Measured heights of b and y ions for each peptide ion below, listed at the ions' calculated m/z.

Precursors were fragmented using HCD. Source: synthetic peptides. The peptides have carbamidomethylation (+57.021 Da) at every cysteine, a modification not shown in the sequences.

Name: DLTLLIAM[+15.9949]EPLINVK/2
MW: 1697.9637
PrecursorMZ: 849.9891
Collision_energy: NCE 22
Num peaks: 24
147.113 15 y1
246.181 18 y2
330.166 14 b3
360.224 61 y3
443.250 25 b4
473.308 7 y4
556.334 59 b5
628.868 7 y11 2+
669.418 36 b6
683.445 35 y6
685.410 7 y12 2+
735.934 47 y13 2+
740.455 24 b7
812.488 23 y7
887.491 19 b8
959.523 45 y8
1016.533 24 b9
1030.560 100 y9
1143.644 81 y10
1226.670 5 b11
1256.728 36 y11
1339.754 22 b12
1453.797 6 b13
1552.865 5 b14

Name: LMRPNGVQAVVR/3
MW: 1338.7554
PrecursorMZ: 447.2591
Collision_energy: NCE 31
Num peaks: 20
175.119 38 y1
187.132 3 y3 2+
222.650 2 y4 2+
245.132 3 b2
274.187 27 y2
286.679 3 y5 2+
335.179 7 b6 2+
373.256 37 y3
384.713 3 b7 2+
401.233 8 b3
444.293 97 y4
448.742 1 b8 2+
548.323 11 y10 2+
572.352 100 y5
612.329 5 b5
613.843 24 y11 2+
669.350 68 b6
768.419 21 b7
896.477 3 b8
939.537 5 y9

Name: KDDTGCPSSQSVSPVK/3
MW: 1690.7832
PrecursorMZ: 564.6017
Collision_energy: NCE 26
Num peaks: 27
147.113 7 y1
339.132 9 b6 2+
343.234 16 y3
359.156 1 b3
372.716 3 y7 2+
387.658 2 b7 2+
416.232 6 y8 2+
430.266 24 y4
431.174 15 b8 2+
460.204 4 b4
474.690 1 b9 2+
508.275 56 y10 2+
517.225 10 b5
529.334 20 y5
538.719 3 b10 2+
582.235 8 b11 2+
588.290 2 y11 2+
616.366 60 y6
675.286 2 b13 2+
677.256 100 b6
744.425 28 y7
831.457 44 y8
861.341 16 b8
918.489 10 y9
948.373 6 b9
1015.542 18 y10
1076.431 1 b10

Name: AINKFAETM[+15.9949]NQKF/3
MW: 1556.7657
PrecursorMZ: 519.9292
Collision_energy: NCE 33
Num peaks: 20
166.086 100 y1
185.128 59 b2
294.181 46 y2
299.171 13 b3
342.163 4 y5 2+
392.687 9 y6 2+
422.240 10 y3
427.266 9 b4
536.283 40 y4
574.335 21 b5
630.308 19 y10 2+
645.372 21 b6
683.318 29 y5
687.330 74 y11 2+
743.872 9 y12 2+
774.414 20 b7
784.366 37 y6
913.408 17 y7
984.445 34 y8
1131.514 44 y9

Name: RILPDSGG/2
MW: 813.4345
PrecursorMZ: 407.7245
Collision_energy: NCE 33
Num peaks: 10
133.061 28 y2
220.093 7 y3
240.668 2 b4 2+
270.192 12 b2
383.277 100 b3
432.173 6 y5
480.329 2 b4
595.356 74 b5
682.388 13 b6
739.410 2 b7

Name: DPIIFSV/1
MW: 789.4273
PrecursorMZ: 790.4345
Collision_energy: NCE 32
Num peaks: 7
205.118 6 y2
213.087 15 b2
326.171 100 b3
352.187 3 y3
439.255 32 b4
586.324 10 b5
673.356 2 b6

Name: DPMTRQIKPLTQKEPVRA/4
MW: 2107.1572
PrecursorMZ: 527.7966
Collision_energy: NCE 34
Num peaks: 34
213.087 11 b2
221.642 14 y4 2+
246.156 8 y2
344.127 1 b3
345.224 4 y3
350.211 7 y6 2+
365.171 3 b6 2+
380.224 2 y10 3+
414.240 1 y7 2+
421.713 1 b7 2+
422.922 1 y11 3+
442.277 100 y4
464.764 6 y8 2+
485.761 2 b8 2+
513.289 3 b13 3+
521.306 3 y9 2+
556.303 5 b14 3+
569.833 25 y10 2+
571.320 30 y5
589.020 11 y15 3+
590.829 2 b10 2+
621.677 1 b16 3+
632.700 16 y16 3+
633.880 3 y11 2+
641.353 3 b11 2+
665.051 3 y17 3+
699.415 14 y6
705.382 4 b12 2+
729.335 3 b6
769.430 2 b13 2+
827.473 3 y7
842.419 6 b7
928.521 3 y8
970.514 2 b8

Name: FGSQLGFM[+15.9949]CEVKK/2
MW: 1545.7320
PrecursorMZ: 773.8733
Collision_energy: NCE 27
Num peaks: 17
147.113 17 y1
205.097 11 b2
275.208 17 y2
292.129 6 b3
374.276 6 y3
420.188 17 b4
533.272 22 b5
628.312 11 y10 2+
663.349 11 y5
671.828 33 y11 2+
700.339 22 y12 2+
737.362 6 b7
810.385 17 y6
957.453 17 y7
1014.475 100 y8
1127.559 39 y9
1272.539 11 b11

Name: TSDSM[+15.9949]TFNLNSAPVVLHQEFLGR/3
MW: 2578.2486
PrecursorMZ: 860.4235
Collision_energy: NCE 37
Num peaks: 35
175.119 10 y1
189.087 15 b2
232.140 12 y2
304.114 11 b3
345.224 9 y3
375.201 3 y6 2+
391.146 9 b4
443.730 20 y7 2+
492.293 22 y4
500.272 6 y8 2+
538.181 4 b5
549.806 9 y9 2+
599.341 4 y10 2+
621.336 19 y5
639.229 2 b6
647.867 39 y11 2+
683.385 8 y12 2+
726.902 5 y13 2+
749.394 46 y6
783.923 5 y14 2+
840.465 3 y15 2+
886.453 75 y7
897.487 1 y16 2+
900.340 3 b8
971.021 1 y17 2+
999.537 56 y8
1013.424 1 b9
1098.605 33 y9
1197.674 11 y10
1294.727 100 y11
1365.764 16 y12
1452.796 12 y13
1566.839 9 y14
1679.923 1 y15
1793.966 1 y16

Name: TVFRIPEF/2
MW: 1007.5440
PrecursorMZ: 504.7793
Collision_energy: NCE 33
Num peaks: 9
166.086 42 y1
201.123 28 b2
392.182 20 y3
504.293 35 b4
617.377 10 b5
661.367 13 y5
808.435 100 y6
843.472 15 b7
907.504 5 y7